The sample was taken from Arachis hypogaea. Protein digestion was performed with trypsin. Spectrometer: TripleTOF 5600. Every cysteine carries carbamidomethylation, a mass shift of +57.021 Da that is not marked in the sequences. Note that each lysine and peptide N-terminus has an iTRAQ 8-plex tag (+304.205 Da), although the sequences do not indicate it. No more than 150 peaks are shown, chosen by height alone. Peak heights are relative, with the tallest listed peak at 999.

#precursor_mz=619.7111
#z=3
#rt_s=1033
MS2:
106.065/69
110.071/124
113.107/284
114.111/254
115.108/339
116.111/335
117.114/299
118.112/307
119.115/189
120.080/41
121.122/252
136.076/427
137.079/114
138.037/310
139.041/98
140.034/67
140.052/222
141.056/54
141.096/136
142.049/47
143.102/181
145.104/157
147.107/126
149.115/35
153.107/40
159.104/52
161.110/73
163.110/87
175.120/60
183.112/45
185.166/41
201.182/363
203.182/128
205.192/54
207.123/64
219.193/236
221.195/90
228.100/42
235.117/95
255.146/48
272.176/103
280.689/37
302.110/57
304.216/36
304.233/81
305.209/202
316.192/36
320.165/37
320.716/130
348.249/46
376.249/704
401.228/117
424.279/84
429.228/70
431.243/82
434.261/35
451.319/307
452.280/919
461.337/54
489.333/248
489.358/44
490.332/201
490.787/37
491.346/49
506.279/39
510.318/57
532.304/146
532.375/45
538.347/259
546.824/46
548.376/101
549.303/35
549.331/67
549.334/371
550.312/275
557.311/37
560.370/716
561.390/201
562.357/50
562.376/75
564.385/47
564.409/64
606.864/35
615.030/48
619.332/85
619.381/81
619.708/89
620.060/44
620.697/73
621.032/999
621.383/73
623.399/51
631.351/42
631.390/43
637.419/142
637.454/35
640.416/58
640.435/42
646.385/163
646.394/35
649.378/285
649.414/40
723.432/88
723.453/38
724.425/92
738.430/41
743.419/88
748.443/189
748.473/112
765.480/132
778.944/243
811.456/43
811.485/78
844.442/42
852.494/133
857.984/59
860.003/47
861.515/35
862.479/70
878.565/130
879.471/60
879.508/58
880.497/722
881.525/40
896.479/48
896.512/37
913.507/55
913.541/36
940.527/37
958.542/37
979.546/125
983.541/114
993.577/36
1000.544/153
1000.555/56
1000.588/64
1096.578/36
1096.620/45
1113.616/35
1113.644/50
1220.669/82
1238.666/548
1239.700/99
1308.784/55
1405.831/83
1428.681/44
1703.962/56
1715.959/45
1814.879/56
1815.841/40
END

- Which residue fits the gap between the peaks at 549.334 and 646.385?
  gap=97.051; residue=proline (P); residue mass=97.053

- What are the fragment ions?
  110.071 (imm H), 113.107 (reporter), 114.111 (reporter), 115.108 (reporter), 116.111 (reporter), 117.114 (reporter), 118.112 (reporter), 119.115 (reporter), 121.122 (reporter), 424.279 (a1), 431.243 (internal-PPHV), 451.319 (y1), 452.280 (b1), 538.347 (y2), 546.824 (b7++), 549.334 (b2), 619.708 (p+++), 637.419 (y3), 646.385 (b3), 748.443 (y4-NH3), 765.480 (y4), 862.479 (b5-H2O), 878.565 (y5), 880.497 (b5), 979.546 (b6), 1308.784 (y9), 1405.831 (y10)

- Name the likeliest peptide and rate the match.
  FPPPHVIQVSK
Match confidence: 99%
Competing matches: none